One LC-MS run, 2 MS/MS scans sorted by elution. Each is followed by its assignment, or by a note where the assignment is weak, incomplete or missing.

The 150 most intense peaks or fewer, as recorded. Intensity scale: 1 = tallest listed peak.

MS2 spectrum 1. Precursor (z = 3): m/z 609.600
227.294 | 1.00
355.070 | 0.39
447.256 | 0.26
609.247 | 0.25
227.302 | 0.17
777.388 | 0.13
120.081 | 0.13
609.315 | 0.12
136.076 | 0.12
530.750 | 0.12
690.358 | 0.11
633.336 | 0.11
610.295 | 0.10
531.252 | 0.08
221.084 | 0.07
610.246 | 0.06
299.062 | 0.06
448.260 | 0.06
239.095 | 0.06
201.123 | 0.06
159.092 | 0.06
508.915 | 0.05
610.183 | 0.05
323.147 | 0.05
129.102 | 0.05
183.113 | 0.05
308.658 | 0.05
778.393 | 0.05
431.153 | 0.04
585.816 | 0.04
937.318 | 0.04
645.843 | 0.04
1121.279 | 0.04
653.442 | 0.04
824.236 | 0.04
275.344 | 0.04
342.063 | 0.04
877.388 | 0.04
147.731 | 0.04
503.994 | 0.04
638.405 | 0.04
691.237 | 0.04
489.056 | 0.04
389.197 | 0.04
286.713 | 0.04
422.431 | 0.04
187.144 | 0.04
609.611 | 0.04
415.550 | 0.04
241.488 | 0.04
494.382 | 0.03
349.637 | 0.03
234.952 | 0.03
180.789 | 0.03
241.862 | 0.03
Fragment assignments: nothing assigned
Proposed sequence: unknown

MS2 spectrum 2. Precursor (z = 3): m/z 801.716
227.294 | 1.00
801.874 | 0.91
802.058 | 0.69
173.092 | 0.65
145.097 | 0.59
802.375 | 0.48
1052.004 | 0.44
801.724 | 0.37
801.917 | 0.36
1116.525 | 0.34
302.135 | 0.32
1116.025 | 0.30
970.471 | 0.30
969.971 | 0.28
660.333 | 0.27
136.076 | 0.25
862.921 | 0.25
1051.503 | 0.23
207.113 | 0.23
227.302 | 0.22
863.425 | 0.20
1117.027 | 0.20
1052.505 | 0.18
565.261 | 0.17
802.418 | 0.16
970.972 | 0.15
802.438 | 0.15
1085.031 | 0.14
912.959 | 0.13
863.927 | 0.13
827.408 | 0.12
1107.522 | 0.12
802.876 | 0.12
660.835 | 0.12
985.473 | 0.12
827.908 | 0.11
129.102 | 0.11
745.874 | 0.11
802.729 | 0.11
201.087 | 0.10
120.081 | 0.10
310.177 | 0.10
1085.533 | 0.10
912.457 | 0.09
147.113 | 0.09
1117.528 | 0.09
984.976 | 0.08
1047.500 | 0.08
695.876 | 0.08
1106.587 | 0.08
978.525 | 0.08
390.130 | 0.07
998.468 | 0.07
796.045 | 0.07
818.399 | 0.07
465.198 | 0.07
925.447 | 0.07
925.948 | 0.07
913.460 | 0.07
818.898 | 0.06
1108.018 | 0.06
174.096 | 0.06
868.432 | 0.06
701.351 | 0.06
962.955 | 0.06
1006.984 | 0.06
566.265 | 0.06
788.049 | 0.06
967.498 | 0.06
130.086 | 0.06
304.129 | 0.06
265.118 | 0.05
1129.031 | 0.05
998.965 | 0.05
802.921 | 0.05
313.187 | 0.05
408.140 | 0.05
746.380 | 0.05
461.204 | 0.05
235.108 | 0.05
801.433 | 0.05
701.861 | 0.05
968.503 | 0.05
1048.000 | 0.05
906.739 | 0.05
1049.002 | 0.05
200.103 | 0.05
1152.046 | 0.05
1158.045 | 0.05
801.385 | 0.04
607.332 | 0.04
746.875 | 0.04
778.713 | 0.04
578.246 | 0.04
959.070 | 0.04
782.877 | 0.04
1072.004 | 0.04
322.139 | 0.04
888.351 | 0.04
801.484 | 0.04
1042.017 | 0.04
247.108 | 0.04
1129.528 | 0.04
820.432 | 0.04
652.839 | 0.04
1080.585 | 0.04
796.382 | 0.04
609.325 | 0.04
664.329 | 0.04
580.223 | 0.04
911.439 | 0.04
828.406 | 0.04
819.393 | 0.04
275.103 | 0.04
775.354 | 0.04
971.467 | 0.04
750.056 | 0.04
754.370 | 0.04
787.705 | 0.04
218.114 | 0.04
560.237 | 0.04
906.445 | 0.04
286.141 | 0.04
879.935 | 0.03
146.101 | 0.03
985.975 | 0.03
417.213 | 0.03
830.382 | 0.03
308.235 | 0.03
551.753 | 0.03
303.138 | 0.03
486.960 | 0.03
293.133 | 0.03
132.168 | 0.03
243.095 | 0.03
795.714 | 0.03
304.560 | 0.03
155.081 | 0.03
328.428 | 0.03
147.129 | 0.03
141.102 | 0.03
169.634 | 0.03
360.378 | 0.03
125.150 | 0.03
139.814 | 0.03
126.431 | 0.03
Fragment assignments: nothing assigned
Proposed sequence: no confident match

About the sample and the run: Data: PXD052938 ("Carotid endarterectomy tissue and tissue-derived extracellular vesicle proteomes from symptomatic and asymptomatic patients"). The sample under study is from Homo sapiens. Cleaved with trypsin. For these measurements the instrument was Orbitrap Exploris 480 and fragmentation was done by HCD.